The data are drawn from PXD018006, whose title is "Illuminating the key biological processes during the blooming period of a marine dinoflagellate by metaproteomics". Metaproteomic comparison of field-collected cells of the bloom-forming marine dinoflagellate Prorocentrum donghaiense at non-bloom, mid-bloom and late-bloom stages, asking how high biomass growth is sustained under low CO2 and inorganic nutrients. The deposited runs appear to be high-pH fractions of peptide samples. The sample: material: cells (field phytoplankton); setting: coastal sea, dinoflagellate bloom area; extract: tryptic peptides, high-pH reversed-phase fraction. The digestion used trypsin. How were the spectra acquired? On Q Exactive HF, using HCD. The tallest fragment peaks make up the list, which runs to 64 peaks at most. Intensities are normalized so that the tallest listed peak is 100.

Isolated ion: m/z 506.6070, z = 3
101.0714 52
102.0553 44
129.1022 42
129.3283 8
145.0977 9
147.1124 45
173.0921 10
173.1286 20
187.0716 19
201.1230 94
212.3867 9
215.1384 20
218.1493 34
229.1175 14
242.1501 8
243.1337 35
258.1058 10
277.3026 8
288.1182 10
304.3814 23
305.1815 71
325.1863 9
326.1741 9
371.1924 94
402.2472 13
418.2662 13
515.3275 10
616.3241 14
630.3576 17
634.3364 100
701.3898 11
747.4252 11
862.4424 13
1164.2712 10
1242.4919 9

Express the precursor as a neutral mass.
In daltons, 1516.799, from (m/z − 1.00728) × 3.

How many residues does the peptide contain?
Residues: 14.

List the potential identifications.
IEQLTADIESLSAK
Confidence: 99%

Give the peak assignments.
imm Q: 101.07
imm E: 102.06
y1-H2O: 129.10
int(TA-CO): 145.10
y1: 147.11
int(TA): 173.09
int(AD): 187.07
y2-NH3: 201.12
a2: 215.14
y2: 218.15
int(DI): 229.12
int(QL): 242.15
b2: 243.13
int(EQ): 258.11
int(TAD): 288.12
y3: 305.18
b3: 371.19
y4: 418.27
y6-H2O: 616.32
y6: 634.34
y7: 747.43
y8: 862.44

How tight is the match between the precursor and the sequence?
The calculated m/z comes out at 506.6068, for an error of +0.5 ppm.

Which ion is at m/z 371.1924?
The ion observed at m/z 371.1924 is b3. It represents the first 3 residues (IEQ), charge 1+.